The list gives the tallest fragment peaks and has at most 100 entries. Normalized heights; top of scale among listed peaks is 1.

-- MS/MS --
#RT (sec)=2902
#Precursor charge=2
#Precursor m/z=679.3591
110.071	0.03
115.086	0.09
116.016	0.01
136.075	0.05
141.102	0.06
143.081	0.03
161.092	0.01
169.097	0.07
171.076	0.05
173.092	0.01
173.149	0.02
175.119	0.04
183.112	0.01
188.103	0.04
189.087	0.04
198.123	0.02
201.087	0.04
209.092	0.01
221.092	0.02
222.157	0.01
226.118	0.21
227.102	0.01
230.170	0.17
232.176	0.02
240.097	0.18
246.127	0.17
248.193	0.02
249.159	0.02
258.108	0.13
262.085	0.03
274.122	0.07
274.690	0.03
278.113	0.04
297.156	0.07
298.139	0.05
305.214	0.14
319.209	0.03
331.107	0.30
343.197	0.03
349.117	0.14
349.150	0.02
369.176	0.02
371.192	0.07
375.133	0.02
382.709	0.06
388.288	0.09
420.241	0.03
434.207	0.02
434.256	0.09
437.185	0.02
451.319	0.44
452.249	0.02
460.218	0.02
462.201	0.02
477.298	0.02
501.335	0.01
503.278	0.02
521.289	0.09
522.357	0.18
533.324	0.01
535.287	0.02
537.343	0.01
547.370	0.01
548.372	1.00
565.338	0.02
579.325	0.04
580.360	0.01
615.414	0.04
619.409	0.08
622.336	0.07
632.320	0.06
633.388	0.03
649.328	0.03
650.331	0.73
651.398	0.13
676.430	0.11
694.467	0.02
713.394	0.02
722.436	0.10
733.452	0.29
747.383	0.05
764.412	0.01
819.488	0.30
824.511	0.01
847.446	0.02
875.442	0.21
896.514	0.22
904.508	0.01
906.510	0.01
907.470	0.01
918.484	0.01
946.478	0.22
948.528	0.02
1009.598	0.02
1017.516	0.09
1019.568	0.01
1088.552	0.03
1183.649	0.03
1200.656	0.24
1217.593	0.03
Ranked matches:
1. STC(cam)IYGGAPK(tmtpro) [99%]
PTMs: carbamidomethylation on C3 and a TMTpro tag on K10
Molecular formula: C53[13C]7H97N13[15N]2O18S
Calculated mass: 1356.7032 Da
Mass error: +0.3 ppm
Intensity explained: 39%
Bond coverage: 8 of 9
Peak annotations:
m/z 136.075: Y immonium
m/z 161.092: a2
m/z 171.076: b2-H2O
m/z 189.087: b2
m/z 226.118: int. GAP
m/z 278.113: int. YGG
m/z 305.214: whole tag
m/z 331.107: b3-H2O
m/z 349.117: b3
m/z 349.150: int. YGGA
m/z 434.207: a4
m/z 437.185: int. C(cam)IY
m/z 451.319: y1
m/z 462.201: b4
m/z 548.372: y2
m/z 619.409: y3
m/z 676.430: y4
m/z 733.452: y5
m/z 896.514: y6
m/z 1009.598: y7

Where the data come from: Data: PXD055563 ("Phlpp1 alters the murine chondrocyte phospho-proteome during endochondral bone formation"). Derived from Mus musculus. Sample conditions: material: chondrocytes; extract: total protein (unenriched); fraction: 09. The proteins were cleaved with trypsin. Acquired on Orbitrap Fusion Lumos.